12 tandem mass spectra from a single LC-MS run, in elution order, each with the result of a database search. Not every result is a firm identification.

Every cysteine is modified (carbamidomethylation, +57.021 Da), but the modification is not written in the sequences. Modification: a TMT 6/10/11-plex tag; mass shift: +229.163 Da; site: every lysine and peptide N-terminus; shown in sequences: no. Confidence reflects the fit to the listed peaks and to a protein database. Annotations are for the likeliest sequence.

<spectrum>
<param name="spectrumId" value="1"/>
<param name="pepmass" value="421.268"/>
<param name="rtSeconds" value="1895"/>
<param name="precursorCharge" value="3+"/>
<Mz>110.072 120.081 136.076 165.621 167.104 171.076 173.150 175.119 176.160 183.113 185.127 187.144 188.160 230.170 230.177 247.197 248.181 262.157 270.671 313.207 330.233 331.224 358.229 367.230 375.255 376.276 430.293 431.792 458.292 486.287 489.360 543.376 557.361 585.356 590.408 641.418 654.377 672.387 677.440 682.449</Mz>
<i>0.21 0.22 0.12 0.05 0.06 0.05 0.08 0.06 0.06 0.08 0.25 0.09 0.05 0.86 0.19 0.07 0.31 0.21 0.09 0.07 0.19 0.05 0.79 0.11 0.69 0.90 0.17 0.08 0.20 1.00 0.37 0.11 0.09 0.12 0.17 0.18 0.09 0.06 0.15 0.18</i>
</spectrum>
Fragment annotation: 230.170 (intact tag), 330.233 (a1), 358.229 (b1), 376.276 (y1), 458.292 (a2), 486.287 (b2), 489.360 (y2), 557.361 (a3), 585.356 (b3), 590.408 (y3), 654.377 (b4-H2O), 672.387 (b4), 677.440 (y4)
Candidate sequences: {"QQVSTLK": "99%"}
Cleavages seen: 6 of 6
Order not fixed by the main ion series: none

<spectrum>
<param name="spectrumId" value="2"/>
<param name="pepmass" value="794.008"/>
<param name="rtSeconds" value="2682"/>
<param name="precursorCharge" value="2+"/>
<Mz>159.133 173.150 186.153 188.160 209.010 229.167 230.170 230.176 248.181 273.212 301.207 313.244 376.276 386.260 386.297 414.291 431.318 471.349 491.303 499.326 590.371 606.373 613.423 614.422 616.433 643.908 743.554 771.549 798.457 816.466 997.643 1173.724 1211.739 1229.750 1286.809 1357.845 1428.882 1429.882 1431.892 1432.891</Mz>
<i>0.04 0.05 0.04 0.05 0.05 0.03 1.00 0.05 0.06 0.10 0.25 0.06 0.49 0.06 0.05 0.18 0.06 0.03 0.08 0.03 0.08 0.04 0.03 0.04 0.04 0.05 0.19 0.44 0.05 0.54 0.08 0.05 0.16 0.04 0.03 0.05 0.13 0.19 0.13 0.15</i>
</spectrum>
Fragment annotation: 230.170 (intact tag), 273.212 (a1), 301.207 (b1), 376.276 (y1), 386.297 (a2), 414.291 (b2), 471.349 (internal LK), 491.303 (y2), 499.326 (b5(2+)), 590.371 (y3), 606.373 (b7(2+)), 643.908 (y7(2+)), 743.554 (a3), 771.549 (b3), 798.457 (y5-H2O), 816.466 (y5), 997.643 (b5), 1173.724 (y6), 1211.739 (b7), 1286.809 (y7)
Candidate sequences: {"ALKPEVDK": "99%"}
Cleavages seen: 6 of 7
Order not fixed by the main ion series: P4-E5

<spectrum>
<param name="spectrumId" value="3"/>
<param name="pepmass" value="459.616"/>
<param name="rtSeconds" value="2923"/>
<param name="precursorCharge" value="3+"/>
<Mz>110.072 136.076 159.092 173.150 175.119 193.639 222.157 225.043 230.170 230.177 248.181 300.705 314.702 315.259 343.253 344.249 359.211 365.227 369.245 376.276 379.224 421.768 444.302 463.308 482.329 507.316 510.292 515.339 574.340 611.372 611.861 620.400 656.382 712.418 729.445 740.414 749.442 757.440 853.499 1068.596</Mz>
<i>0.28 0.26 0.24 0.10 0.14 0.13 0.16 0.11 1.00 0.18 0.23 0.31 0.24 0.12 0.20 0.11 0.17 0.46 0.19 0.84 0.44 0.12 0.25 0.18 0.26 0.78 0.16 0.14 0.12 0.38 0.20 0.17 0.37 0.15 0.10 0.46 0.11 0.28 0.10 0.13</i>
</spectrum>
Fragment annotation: 193.639 (b1(2+)), 230.170 (intact tag), 314.702 (b3(2+)), 376.276 (y1), 379.224 (b4(2+)), 482.329 (b2-NH3), 507.316 (y2), 611.372 (b3-NH3), 620.400 (y3), 729.445 (a4), 740.414 (b4-NH3), 749.442 (y4), 757.440 (b4), 853.499 (b5-NH3)
Candidate sequences: {"RLEEIMK": "75%", "RLEELMK": "20%"}
I/L variants: identical fragment masses.

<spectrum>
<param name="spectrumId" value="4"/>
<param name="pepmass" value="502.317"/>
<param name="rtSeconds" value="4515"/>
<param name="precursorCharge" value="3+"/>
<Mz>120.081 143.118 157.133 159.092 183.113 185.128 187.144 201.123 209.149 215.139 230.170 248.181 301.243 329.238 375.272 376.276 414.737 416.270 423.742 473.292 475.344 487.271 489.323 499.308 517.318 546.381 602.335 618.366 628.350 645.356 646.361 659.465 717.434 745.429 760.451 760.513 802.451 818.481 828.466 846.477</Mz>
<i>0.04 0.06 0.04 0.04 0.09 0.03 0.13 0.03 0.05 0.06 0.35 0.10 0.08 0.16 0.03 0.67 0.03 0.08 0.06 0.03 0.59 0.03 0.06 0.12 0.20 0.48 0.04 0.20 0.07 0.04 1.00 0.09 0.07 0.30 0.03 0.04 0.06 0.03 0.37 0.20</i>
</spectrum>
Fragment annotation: 157.133 (internal LA-CO), 183.113 (internal VT-H2O), 185.128 (internal LA), 187.144 (internal TL-CO), 201.123 (internal VT), 215.139 (internal TL), 230.170 (intact tag), 301.243 (a1), 329.238 (b1), 376.276 (y1), 416.270 (b2), 475.344 (y2), 489.323 (a3), 499.308 (b3-H2O), 517.318 (b3), 546.381 (y3), 618.366 (a4), 628.350 (b4-H2O), 646.361 (b4), 659.465 (y4), 717.434 (a5), 745.429 (b5), 760.513 (y5), 818.481 (a6), 828.466 (b6-H2O), 846.477 (b6)
Candidate sequences: {"VSTEVTLAVK": "99%"}
Cleavages seen: 9 of 9
Order not fixed by the main ion series: none

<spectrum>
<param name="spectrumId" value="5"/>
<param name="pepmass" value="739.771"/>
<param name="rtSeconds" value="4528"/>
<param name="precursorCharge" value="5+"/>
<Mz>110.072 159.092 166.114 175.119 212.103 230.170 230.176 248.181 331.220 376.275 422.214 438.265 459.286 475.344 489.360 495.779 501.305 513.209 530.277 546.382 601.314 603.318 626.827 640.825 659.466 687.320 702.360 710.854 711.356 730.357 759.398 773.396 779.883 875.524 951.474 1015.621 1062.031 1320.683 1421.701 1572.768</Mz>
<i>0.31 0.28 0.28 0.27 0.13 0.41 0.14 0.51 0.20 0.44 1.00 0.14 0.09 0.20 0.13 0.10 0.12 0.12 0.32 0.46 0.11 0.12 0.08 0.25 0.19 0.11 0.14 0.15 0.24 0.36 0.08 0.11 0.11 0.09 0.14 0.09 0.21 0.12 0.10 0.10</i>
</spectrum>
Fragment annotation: 159.092 (immonium W), 166.114 (y2(2+)), 175.119 (y1), 212.103 (internal GPG), 230.170 (intact tag), 331.220 (y2), 422.214 (y6(2+)), 513.209 (internal WDPN), 530.277 (b4), 601.314 (b5), 640.825 (b11(2+)), 702.360 (a6), 730.357 (b6), 773.396 (b14(2+)), 951.474 (b27(3+))
Candidate sequences: {"AGGDAEPRPAEPPAWAGGARPGPGVWDPNWDRR": "90%"}
Cleavages seen: 8 of 32
Order not fixed by the main ion series: A1-D4, P7-E11, P12-A14, W15-D27, P28-D31

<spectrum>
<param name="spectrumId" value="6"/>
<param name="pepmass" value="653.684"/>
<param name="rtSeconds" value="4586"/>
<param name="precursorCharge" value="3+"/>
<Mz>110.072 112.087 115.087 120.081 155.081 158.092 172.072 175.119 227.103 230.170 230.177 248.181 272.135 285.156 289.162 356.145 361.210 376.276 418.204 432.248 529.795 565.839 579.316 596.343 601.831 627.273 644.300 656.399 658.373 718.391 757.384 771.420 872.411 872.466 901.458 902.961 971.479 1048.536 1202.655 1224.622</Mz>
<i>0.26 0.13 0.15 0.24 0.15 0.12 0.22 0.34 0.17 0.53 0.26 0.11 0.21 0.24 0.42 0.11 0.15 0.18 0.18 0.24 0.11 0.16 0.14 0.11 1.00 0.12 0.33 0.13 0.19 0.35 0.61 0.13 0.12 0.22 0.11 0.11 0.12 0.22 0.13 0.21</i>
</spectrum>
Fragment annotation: 112.087 (immonium R-NH3), 120.081 (immonium F), 155.081 (internal PG), 158.092 (y1-NH3), 175.119 (y1), 227.103 (internal PE), 230.170 (intact tag), 272.135 (y2-NH3), 289.162 (y2), 356.145 (internal PEE), 361.210 (b1), 418.204 (y3), 432.248 (b2), 579.316 (b3), 601.831 (b9(2+)), 627.273 (y5-NH3), 644.300 (y5), 658.373 (b10(2+)), 718.391 (b4-NH3), 757.384 (y6), 771.420 (b12(2+)), 872.411 (y7), 872.466 (b6-NH3), 971.479 (y8), 1202.655 (b9), 1224.622 (y11)
Candidate sequences: {"MAFRPGVVDLPEENR": "99%"}
Cleavages seen: 11 of 14
Order not fixed by the main ion series: P5-V7, P11-E12

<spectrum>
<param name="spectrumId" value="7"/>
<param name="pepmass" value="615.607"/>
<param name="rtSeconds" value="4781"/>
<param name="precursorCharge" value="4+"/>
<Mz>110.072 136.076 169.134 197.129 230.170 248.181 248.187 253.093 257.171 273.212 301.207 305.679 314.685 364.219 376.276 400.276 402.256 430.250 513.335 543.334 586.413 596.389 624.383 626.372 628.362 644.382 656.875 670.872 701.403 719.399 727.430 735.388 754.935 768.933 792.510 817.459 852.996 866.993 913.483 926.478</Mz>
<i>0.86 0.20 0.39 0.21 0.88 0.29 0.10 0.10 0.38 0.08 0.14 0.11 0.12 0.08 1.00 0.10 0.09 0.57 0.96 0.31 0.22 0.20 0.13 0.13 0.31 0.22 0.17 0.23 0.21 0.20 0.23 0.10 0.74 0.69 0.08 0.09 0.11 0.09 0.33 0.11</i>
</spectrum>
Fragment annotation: 110.072 (immonium H), 169.134 (internal PV-CO), 197.129 (internal PV), 230.170 (intact tag), 253.093 (internal DH), 257.171 (y2(2+)), 273.212 (a1), 301.207 (b1), 305.679 (y3-H2O(2+)), 314.685 (y3(2+)), 364.219 (y4(2+)), 376.276 (y1), 402.256 (a2), 430.250 (b2), 513.335 (y2), 543.334 (b3), 626.372 (b4-H2O), 628.362 (y3), 644.382 (b4), 670.872 (b11(2+)), 701.403 (b5), 719.399 (b12(2+)), 727.430 (y4), 768.933 (b13(2+)), 817.459 (b14(2+)), 866.993 (b15(2+)), 913.483 (b7)
Candidate sequences: {"AEITGPDGTRLPVPVVDHK": "99%"}
Cleavages seen: 14 of 18
Order not fixed by the main ion series: P6-D7, G8-L11

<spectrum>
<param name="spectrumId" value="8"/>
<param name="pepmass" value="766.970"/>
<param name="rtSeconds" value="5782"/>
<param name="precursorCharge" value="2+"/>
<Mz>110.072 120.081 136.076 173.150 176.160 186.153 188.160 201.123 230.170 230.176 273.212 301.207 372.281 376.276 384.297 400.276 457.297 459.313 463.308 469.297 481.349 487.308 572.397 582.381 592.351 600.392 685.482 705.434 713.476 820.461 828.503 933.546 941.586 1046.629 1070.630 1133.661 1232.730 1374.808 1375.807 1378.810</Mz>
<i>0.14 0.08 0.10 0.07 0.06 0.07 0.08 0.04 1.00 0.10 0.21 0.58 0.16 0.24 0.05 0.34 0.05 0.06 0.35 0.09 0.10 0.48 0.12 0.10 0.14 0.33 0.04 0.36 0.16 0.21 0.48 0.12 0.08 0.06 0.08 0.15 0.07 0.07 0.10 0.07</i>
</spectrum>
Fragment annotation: 201.123 (internal SL), 230.170 (intact tag), 273.212 (a1), 301.207 (b1), 372.281 (a2), 376.276 (y1), 400.276 (b2), 459.313 (a3), 463.308 (y2), 469.297 (b3-H2O), 487.308 (b3), 572.397 (a4), 582.381 (b4-H2O), 592.351 (y3), 600.392 (b4), 685.482 (a5), 705.434 (y4), 713.476 (b5), 820.461 (y5), 828.503 (b6), 933.546 (y6), 941.586 (b7), 1046.629 (y7), 1070.630 (b8), 1133.661 (y8), 1232.730 (y9)
Candidate sequences: {"AVSLIDLESK": "99%"}
Cleavages seen: 9 of 9
Order not fixed by the main ion series: none

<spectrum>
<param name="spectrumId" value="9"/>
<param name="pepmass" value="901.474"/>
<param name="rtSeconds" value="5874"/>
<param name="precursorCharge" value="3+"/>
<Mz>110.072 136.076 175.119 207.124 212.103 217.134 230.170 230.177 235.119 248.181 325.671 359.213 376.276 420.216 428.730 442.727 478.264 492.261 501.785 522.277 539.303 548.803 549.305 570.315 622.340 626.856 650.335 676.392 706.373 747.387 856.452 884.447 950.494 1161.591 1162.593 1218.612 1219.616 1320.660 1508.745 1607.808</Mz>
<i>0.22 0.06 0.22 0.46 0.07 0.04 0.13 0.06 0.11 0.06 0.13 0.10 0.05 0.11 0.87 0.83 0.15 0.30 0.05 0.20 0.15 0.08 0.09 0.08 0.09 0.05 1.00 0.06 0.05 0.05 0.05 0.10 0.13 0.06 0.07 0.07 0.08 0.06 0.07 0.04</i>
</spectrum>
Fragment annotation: 110.072 (immonium H), 136.076 (immonium Y), 175.119 (y1), 207.124 (internal PH-CO), 212.103 (internal PN), 230.170 (intact tag), 235.119 (internal PH), 359.213 (b1), 442.727 (b5(2+)), 492.261 (b6(2+)), 522.277 (b2), 548.803 (b7(2+)), 549.305 (b7(2+) 13C), 622.340 (a3), 650.335 (b3), 706.373 (y6), 747.387 (b4), 856.452 (a5), 884.447 (b5), 950.494 (y8), 1161.591 (y10), 1162.593 (y10 13C), 1218.612 (y11), 1219.616 (y11 13C)
Candidate sequences: {"EYQPHVIVSTTGPNPFTTLTDR": "99%"}
Cleavages seen: 12 of 21
Order not fixed by the main ion series: V8-T11, P13-N14, P15-F16, T17-D21

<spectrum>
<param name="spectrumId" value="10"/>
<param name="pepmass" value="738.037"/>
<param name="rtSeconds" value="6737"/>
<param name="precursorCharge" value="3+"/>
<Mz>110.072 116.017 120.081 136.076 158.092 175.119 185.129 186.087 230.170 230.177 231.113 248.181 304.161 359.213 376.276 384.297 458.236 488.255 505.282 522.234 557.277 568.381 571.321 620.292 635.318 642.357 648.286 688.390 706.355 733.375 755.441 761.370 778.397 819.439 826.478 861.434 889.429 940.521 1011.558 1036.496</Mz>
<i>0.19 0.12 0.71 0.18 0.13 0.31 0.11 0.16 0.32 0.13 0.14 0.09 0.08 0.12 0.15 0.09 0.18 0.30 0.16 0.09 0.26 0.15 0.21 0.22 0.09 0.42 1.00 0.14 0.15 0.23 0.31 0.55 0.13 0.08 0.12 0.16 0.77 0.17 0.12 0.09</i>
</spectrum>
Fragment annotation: 120.081 (immonium F), 158.092 (y1-NH3), 175.119 (y1), 185.129 (internal AL), 186.087 (internal AN), 230.170 (intact tag), 304.161 (y2), 359.213 (b1), 458.236 (y4-CH4SO), 488.255 (b2), 522.234 (y4), 571.321 (y5-CH4SO), 620.292 (a3), 635.318 (y5), 642.357 (y6-CH4SO), 648.286 (b3), 706.355 (y6), 733.375 (a4), 755.441 (y7-CH4SO), 761.370 (b4), 819.439 (y7), 826.478 (y8-CH4SO), 861.434 (a5), 889.429 (b5), 940.521 (y9-CH4SO), 1011.558 (y10-CH4SO), 1036.496 (b6)
Candidate sequences: {"EECLQFTANALALAM[+15.9949]ER": "99%"}
Cleavages seen: 12 of 16
Order not fixed by the main ion series: T7-A10, A14-M15

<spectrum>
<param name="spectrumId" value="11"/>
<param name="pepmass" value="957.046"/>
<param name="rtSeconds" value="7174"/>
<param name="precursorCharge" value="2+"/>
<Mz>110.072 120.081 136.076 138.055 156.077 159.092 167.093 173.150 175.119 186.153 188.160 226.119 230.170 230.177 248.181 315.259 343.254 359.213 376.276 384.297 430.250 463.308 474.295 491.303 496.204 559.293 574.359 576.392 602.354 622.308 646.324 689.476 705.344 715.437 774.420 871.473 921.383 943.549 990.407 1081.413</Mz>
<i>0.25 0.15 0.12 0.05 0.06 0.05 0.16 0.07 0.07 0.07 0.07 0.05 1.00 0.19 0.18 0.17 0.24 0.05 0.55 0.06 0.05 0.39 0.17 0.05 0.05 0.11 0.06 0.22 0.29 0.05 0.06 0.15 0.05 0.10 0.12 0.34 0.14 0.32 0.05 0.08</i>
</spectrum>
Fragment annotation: 230.170 (intact tag), 315.259 (a1), 343.254 (b1), 376.276 (y1), 474.295 (b2), 491.303 (y2), 496.204 (internal PPGED), 574.359 (a3), 602.354 (b3), 715.437 (b4), 774.420 (y5), 871.473 (y6), 943.549 (b6)
Candidate sequences: {"IMQLLDVPPGEDK": "99%"}
Cleavages seen: 9 of 12
Order not fixed by the main ion series: L5-D6, P9-E11

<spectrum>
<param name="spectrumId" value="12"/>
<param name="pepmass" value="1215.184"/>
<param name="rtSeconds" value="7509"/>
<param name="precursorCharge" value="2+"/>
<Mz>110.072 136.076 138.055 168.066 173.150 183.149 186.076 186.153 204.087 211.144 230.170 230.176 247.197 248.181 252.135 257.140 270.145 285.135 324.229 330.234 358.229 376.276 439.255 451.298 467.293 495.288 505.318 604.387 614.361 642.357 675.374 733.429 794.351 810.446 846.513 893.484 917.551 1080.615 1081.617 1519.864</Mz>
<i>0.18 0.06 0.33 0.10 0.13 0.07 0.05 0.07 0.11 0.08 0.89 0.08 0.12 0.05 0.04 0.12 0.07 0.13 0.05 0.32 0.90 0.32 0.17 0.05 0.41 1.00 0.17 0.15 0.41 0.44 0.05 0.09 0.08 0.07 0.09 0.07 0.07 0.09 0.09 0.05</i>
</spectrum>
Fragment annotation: 110.072 (immonium H), 136.076 (immonium Y), 183.149 (internal PL-CO), 211.144 (internal PL), 230.170 (intact tag), 252.135 (internal PAT-H2O), 257.140 (internal HF-CO), 270.145 (internal PAT), 285.135 (internal HF), 324.229 (internal PLL), 330.234 (a1), 358.229 (b1), 376.276 (y1), 439.255 (internal PLLD), 467.293 (a2), 495.288 (b2), 505.318 (y2), 604.387 (y3), 614.361 (a3), 642.357 (b3), 675.374 (b10(2+)), 733.429 (y4), 810.446 (b5), 846.513 (y5), 893.484 (b6-H2O), 917.551 (y6), 1080.615 (y7), 1081.617 (y7 13C)
Candidate sequences: {"QHFPATPLLDYALEVEK": "99%"}
Cleavages seen: 11 of 16
Order not fixed by the main ion series: P4-A5, T6-D10

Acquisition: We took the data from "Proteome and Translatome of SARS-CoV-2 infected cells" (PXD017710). Biological source: Homo sapiens. Sample details: run type: fraction series; material: cells; fraction: 5. The protease here was trypsin. The peptide ions were fragmented by HCD; the mass spectrometer was Q Exactive HF.